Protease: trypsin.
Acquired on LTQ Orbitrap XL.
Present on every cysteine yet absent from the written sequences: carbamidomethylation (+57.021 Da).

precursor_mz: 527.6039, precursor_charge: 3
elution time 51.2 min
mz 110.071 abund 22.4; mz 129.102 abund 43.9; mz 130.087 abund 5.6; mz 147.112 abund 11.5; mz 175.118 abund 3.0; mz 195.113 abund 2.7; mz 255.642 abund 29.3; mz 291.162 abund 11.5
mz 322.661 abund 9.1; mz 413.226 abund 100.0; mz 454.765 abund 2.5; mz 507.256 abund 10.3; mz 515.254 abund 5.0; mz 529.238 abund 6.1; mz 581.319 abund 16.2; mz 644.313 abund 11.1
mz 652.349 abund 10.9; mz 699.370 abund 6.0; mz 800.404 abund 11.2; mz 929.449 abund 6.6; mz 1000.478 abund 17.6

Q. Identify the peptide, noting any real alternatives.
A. RAGQPAAEGVHWSSK
Conf.: 99%

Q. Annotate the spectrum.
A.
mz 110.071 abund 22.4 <imm H>; mz 129.102 abund 43.9 <y1-H2O>; mz 130.087 abund 5.6 <y1-NH3>; mz 147.112 abund 11.5 <y1>; mz 175.118 abund 3.0 <?>; mz 195.113 abund 2.7 <?>; mz 255.642 abund 29.3 <b5++>; mz 291.162 abund 11.5 <b6++>
mz 322.661 abund 9.1 <y5++>; mz 413.226 abund 100.0 <b4>; mz 454.765 abund 2.5 <?>; mz 507.256 abund 10.3 <y4>; mz 515.254 abund 5.0 <?>; mz 529.238 abund 6.1 <?>; mz 581.319 abund 16.2 <b6>; mz 644.313 abund 11.1 <y5>
mz 652.349 abund 10.9 <b7>; mz 699.370 abund 6.0 <?>; mz 800.404 abund 11.2 <y7>; mz 929.449 abund 6.6 <y8>; mz 1000.478 abund 17.6 <y9>

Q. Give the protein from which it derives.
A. Chaperone protein HtpG (htpG, Q88FB9), residues 146 to 160.

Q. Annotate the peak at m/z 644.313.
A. You are looking at y5 at m/z 644.313, which corresponds to the last 5 residues (HWSSK), charge 1+.

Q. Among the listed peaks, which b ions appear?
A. b4, b5, b6 and b7.

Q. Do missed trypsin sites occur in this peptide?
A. 1 missed, following R1.